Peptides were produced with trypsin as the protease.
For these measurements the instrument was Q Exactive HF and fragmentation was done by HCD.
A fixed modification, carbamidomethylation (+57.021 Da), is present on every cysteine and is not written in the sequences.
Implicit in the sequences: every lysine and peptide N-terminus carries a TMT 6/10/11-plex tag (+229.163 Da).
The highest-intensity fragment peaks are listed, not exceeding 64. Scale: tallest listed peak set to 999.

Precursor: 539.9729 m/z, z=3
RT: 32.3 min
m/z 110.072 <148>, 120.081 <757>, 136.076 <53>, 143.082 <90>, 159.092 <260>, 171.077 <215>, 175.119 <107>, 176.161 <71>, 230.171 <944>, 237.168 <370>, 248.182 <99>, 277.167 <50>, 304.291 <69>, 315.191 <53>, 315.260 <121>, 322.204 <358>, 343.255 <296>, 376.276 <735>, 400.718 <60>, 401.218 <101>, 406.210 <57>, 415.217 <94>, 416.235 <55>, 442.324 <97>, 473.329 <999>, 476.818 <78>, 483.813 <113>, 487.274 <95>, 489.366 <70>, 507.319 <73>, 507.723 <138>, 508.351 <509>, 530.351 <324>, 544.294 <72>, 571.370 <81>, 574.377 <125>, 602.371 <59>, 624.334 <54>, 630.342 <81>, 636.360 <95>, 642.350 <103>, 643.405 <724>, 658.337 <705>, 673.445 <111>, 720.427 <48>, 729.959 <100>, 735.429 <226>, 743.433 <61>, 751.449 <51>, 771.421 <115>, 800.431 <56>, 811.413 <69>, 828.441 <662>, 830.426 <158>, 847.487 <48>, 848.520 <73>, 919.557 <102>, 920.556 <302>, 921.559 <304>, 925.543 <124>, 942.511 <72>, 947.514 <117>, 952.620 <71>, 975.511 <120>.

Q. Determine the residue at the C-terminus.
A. K, lysine.

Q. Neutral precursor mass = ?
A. The expression (m/z − 1.00728) × 3 evaluates to 1616.897 Da.

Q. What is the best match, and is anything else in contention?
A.
#1 GEAGNIGFP[Oxidation]GPK: probable, 90%

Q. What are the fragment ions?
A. immonium F at 120.081, internal-P[Oxidation]G-CO at 143.082, internal-P[Oxidation]G at 171.077, tag ion at 230.171, y2^2 at 237.168, y4^2 at 322.204, y1 at 376.276, b2 at 416.235, y2 at 473.329, b3 at 487.274, y3 at 530.351, b4 at 544.294, a5 at 630.342, b5 at 658.337, b6 at 771.421, b7-NH3 at 811.413, b7 at 828.441, y6 at 847.487, a8 at 947.514, b8 at 975.511

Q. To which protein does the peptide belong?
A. Collagen alpha-2(I) chain (Col1a2, P02466), residues 493 to 504.

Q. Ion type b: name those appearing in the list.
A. b2, b3, b4, b5, b6, b7 and b8.

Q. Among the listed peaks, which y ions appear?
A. y1, y2, y3, y4 and y6.

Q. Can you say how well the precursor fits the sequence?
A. Using the theoretical m/z of 539.9715, one obtains an error of +2.5 ppm.